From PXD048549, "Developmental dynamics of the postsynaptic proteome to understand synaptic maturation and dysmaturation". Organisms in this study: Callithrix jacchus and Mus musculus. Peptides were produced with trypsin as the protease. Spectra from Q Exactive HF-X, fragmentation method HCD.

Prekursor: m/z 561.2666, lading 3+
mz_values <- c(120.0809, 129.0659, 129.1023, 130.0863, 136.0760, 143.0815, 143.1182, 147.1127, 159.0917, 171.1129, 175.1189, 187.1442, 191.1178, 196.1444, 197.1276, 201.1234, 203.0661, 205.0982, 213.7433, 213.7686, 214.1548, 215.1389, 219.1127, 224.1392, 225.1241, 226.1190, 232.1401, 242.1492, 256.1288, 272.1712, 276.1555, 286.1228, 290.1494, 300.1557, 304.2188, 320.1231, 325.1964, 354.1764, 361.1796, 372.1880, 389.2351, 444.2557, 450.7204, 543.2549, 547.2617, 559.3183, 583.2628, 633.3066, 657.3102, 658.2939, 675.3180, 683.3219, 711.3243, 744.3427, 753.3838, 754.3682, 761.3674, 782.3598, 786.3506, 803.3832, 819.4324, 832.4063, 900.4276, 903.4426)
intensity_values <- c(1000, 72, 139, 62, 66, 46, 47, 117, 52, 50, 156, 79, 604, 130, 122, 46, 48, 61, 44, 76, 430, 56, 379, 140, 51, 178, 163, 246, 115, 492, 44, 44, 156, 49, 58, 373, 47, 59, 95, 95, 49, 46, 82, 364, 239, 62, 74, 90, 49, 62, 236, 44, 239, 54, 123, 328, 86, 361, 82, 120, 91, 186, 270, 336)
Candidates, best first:
1. APRPC(+58.01)QAPQQWEGR, probability 99%
Mods: carboxymethylation on C5; Elemental formula: C71H108N24O22S; Share of listed intensity explained: 27%; Cleavages seen: 10 of 13; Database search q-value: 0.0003; Precursor neutral mass: 1680.778 Da; Specificity: one end was not made by the enzyme
Assigned peaks: 159.0917 imm W | 175.1189 y1 | 232.1401 y2 | 325.1964 b3 | 354.1764 int(PQQ) | 361.1796 y3 | 450.7204 y7++ | 547.2617 y4 | 583.2628 b5 | 657.3102 y5-H2O | 658.2939 y5-NH3 | 675.3180 y5 | 711.3243 b6 | 754.3682 a7 | 782.3598 b7 | 786.3506 y6-NH3 | 803.3832 y6 | 900.4276 y7